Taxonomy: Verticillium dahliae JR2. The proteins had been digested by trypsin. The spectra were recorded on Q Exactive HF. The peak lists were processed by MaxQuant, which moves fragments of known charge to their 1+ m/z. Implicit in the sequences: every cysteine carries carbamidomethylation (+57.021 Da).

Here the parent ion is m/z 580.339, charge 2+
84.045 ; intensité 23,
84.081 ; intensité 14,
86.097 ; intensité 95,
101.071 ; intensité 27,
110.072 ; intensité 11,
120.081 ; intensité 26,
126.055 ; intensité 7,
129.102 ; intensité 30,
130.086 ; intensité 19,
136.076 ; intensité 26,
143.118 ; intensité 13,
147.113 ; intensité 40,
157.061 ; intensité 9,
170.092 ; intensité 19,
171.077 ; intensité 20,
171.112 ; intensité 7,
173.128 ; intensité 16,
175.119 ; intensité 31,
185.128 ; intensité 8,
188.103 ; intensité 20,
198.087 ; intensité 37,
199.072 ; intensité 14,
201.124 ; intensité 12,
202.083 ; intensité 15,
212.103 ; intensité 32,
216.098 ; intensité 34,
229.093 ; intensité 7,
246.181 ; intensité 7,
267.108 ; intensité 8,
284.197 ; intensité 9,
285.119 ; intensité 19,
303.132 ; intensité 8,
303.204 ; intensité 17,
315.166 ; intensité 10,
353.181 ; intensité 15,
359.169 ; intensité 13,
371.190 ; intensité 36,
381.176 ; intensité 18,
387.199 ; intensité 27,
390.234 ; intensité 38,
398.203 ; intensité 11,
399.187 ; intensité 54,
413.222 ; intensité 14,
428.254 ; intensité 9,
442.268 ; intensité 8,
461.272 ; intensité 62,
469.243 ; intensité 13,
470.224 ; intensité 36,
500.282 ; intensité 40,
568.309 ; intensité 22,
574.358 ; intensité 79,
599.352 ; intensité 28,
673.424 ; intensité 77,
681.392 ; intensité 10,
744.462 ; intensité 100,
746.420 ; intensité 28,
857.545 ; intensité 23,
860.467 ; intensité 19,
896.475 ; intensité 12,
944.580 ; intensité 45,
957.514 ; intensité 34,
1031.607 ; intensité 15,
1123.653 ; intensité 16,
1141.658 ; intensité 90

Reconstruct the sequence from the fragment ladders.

The uncharged mass of the precursor at m/z 580.339 (2+) is 1158.663 Da.

y series, C-terminal residue first, counted from water plus a proton (19.018):
y1 147.113: +128.095 = K
y2 246.181: +99.068 = V
y3 303.204: +57.023 = G
y4 390.234: +87.030 = S
y5 461.272: +71.038 = A
y6 574.358: +113.086 = L/I
y7 673.424: +99.066 = V
y8 744.462: +71.038 = A
y9 857.545: +113.083 = L/I
y10 944.580: +87.035 = S
y11 1031.607: +87.027 = S
Gap from the last y ion to MH+: 128.06 = Q

We read the b series from the N-terminus, starting from a proton (1.007):
b2 216.098: +215.091 = a gap that could be N + T, or Q + S
b3 303.132: +87.034 = S

The matching sequence is QSSLAVIASGVK, which has a calculated mass of 1158.661 Da. The ladders do not distinguish L from I.

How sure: 99%
Fragment ions: {"immonium Q-NH3": 84.05, "immonium K-NH3": 84.08, "immonium L/I": 86.10, "a1": 101.07, "y1-H2O": 129.10, "y1-NH3": 130.09, "internal-AV-CO": 143.12, "y1": 147.11, "internal-AV": 171.11, "internal-SL-CO": 173.13, "internal-LA": 185.13, "a2": 188.10, "b2-H2O": 198.09, "b2-NH3": 199.07, "internal-SL": 201.12, "b2": 216.10, "y2": 246.18, "internal-LAV": 284.20, "b3-H2O": 285.12, "b3": 303.13, "y3": 303.20, "internal-ASGV": 315.17, "y4": 390.23, "b4-H2O": 398.20, "b4-NH3": 399.19, "y5": 461.27, "b5-H2O": 469.24, "b5-NH3": 470.22, "b6-H2O": 568.31, "y6": 574.36, "y7": 673.42, "b7-H2O": 681.39, "y8": 744.46, "y9": 857.55, "y10": 944.58, "y11": 1031.61}